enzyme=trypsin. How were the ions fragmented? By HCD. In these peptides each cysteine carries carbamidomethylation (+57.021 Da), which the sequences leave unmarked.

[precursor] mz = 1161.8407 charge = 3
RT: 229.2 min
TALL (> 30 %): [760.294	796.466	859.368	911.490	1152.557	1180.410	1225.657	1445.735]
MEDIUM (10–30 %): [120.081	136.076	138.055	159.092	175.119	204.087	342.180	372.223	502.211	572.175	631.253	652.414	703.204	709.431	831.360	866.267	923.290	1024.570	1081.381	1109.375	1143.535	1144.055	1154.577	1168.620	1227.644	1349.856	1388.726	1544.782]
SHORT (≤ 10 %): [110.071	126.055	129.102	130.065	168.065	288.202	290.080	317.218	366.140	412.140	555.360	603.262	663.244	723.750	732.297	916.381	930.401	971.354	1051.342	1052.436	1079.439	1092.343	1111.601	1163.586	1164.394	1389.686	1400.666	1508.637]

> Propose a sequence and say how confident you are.
NCHCMYGWAPPFCEEVGYGGSIDSGPPGLLR
Match confidence: confident

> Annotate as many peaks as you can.
y1 at 175.119, y2 at 288.202, y5 at 555.360, y6 at 652.414, y7 at 709.431, y8 at 796.466, y9 at 911.490, y10 at 1024.570, y11 at 1111.601, y12 at 1168.620, y13 at 1225.657, y14 at 1388.726, y15 at 1445.735, y16 at 1544.782, y22++ at 1152.557, b3 at 412.140, b4 at 572.175, b5 at 703.204, b6 at 866.267, b7 at 923.290, b8 at 1109.375, b9 at 1180.410, y22-H2O++ at 1143.535, y22-NH3++ at 1144.055, b8-NH3 at 1092.343, a8 at 1081.381, int CE at 290.080, int PPF at 342.180, int PPFC at 502.211, int PPFCE at 631.253, int PFCEE at 663.244, int PPFCEE at 760.294, imm. H at 110.071, imm. F at 120.081, imm. Y at 136.076, imm. W at 159.092

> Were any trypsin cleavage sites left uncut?
None.

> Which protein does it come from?
Disintegrin and metalloproteinase domain-containing protein 30 (ADAM30, Q9UKF2), residues 649 to 679.

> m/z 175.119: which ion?
It is y1 at m/z 175.119: the last residue (R), charge 1+.